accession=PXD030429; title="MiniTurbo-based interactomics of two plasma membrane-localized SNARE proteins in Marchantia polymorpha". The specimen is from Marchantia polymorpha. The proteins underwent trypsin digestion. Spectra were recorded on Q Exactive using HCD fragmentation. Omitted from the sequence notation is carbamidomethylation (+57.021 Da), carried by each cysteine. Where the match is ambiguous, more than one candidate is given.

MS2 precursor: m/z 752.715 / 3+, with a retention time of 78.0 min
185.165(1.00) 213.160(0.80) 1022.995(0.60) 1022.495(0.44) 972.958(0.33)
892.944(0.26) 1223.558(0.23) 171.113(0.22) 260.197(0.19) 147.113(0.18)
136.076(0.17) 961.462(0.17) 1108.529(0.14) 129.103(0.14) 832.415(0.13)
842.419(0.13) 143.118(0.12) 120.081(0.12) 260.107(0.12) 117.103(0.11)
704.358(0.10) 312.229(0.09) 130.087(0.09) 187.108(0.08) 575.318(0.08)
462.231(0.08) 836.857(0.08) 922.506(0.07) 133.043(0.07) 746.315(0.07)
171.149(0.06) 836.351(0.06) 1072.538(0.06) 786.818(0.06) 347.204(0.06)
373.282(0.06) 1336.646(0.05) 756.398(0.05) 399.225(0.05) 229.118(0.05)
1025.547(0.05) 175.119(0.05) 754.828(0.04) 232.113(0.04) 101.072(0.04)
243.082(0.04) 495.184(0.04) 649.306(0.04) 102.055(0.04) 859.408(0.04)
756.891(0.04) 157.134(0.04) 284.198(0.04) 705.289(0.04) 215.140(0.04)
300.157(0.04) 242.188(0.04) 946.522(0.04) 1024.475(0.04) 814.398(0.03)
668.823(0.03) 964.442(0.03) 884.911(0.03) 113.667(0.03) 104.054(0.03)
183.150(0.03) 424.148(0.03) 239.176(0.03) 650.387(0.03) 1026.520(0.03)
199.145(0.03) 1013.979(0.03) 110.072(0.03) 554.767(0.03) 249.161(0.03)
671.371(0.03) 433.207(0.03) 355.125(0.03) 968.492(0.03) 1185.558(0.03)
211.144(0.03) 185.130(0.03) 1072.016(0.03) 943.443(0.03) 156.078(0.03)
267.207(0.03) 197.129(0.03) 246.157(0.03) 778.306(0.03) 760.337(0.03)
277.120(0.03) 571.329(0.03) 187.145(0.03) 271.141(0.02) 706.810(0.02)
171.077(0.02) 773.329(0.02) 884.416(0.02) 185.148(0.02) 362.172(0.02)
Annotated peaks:
y1	147.113
y2	260.197
y3	373.282
y3++	187.145
y5	650.387
y9	1025.547
y13++	756.398
y15++	842.419
y16++	892.944
y17++	972.958
y18++	1022.495
b2	213.160
b3	312.229
y1-H2O	129.103
y1-NH3	130.087
y2-H2O	242.188
y17-NH3++	964.442
y18-NH3++	1013.979
a2	185.165
int(GL-CO)	143.118
int(GL)	171.113
int(VV-CO)	171.149
int(VV)	199.145
int(VC-CO)	232.113
int(VC)	260.107
imm(F)	120.081
imm(C(cam))	133.043
imm(Y)	136.076
y18++ isotope	1022.995
Peptide call: LVVCTGDRGLCGGFNNYIIK, 99%
Molecular formula: C98H158N28O29S2
Backbone bonds with an ion: 10 of 19
Observed mass: 2255.123 Da
Termini: one end was not made by the enzyme
Order not fixed by the main ion series: L1-V2, G6-D7, R8-C11, G12-N15, N16-Y17